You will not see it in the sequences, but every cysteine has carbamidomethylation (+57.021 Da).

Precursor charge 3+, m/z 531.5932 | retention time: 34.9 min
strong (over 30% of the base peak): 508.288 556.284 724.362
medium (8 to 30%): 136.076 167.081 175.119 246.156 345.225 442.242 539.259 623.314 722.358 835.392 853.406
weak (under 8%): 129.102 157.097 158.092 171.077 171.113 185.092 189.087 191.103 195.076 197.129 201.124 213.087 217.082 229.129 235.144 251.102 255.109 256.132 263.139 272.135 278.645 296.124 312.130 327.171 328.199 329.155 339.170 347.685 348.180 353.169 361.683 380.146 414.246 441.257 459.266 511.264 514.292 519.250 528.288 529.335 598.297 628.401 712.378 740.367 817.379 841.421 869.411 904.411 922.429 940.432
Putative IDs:
1) DRGLNPSETDYVAR [confident, 99%]
Monoisotopic mass: 1591.7590 Da
Intensity explained: 87%
Peak annotations: 136.076: immonium Y; 157.097: int(PS-CO); 158.092: y1-NH3; 167.081: int(PS-H2O); 171.113: int(GL); 175.119: y1; 185.092: int(PS); 189.087: int(SE-CO); 217.082: int(SE); 229.129: y2-NH3; 235.144: int(YV-CO); 246.156: y2; 255.109: b2-NH3; 263.139: int(YV); 272.135: b2; 278.645: b5 2+; 312.130: b3-NH3; 327.171: b6 2+; 328.199: y3-NH3; 329.155: b3; 345.225: y3; 361.683: b7-H2O 2+; 380.146: int(TDY); 414.246: a4; 441.257: int(RGLN); 442.242: b4; 508.288: y4; 519.250: y9 2+; 528.288: a5; 539.259: b5-NH3; 556.284: b5; 623.314: y5; 712.378: a7; 722.358: b7-H2O; 724.362: y6; 740.367: b7; 835.392: y7-H2O; 841.421: a8; 853.406: y7; 869.411: b8; 922.429: y8-H2O; 940.432: y8

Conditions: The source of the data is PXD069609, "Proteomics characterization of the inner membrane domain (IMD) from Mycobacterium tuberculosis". In terms of species, the sample is from Mycobacterium tuberculosis TBR27. Membrane fractions pelleted, SDS-PAGE short run, in-gel trypsin digestion; nanoLC on C18 column, 150 min gradient, Q Exactive DDA, HCD. Sample details: material: inner membrane domain fraction; medium: Middlebrook 7H9 with OADC. The protease used was trypsin. Measurements were performed with Q Exactive as the instrument.